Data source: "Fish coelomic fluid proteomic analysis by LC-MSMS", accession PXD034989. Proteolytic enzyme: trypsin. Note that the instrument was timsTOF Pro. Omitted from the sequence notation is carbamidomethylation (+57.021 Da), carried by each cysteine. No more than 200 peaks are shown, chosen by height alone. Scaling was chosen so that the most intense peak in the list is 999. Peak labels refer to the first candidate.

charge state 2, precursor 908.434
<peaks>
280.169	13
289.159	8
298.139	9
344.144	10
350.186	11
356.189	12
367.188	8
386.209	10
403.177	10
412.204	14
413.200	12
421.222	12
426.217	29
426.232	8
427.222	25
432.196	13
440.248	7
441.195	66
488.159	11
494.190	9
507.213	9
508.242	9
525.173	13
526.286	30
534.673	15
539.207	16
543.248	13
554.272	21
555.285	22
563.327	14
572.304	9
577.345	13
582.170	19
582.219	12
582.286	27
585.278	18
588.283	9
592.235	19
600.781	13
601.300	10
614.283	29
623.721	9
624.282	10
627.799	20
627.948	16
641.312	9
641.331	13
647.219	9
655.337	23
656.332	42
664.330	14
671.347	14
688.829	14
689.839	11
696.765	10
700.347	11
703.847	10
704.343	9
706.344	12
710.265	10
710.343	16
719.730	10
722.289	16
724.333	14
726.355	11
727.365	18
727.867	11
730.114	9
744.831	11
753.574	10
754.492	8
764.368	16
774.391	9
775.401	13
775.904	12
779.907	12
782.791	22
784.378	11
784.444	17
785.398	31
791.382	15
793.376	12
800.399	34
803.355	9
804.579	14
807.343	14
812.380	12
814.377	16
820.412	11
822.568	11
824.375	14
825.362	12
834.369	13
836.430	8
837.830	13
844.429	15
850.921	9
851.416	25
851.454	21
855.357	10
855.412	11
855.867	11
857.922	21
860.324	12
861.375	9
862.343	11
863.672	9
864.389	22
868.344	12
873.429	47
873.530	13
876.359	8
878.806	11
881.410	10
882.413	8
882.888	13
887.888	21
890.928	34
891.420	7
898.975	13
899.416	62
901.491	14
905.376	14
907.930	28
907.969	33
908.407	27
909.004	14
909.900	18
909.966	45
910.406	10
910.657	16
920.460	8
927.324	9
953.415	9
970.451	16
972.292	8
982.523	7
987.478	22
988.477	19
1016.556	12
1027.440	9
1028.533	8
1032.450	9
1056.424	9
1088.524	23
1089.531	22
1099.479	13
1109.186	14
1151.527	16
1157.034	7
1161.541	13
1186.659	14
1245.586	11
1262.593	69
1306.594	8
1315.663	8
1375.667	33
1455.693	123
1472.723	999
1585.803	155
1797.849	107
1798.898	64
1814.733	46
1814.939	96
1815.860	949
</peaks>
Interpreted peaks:
289.159 → y2 +NR
426.217 → y3 +H
655.337 → y5 +TQ
726.355 → y6 +A
873.429 → y7 +F
987.478 → y8 +N
1088.524 → y9 +T
588.283 → y10²⁺ +S
1375.667 → y12 +LS
1472.723 → y13 +P
1585.803 → y14 +I
850.921 → y15²⁺ +D
344.144 → b3 +DDI
441.195 → b4 +P
554.272 → b5 +L
641.312 → b6 +S
1161.541 → b11
1262.593 → b12 +T
764.368 → b14²⁺ +QH
855.412 → y7-H2O
970.451 → y8-NH3
1455.693 → y13-NH3
710.343 → b7-H2O
1245.586 → b12-NH3
812.380 → b15-H2O²⁺
413.200 → a4
526.286 → a5
899.416 → parent-H2O²⁺
1815.860 → parent
988.477 → y8+i
1089.531 → y9+i
Shortlist:
  DDIPLSSTNFATQHNR, 99%
Modifications: none; Molecular formula: C76H118N24O28; Matched intensity: 57%; Backbone bonds with an ion: 14 of 15; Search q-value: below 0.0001; Measured neutral mass: 1814.853 Da; Order taken from the database: N15-R16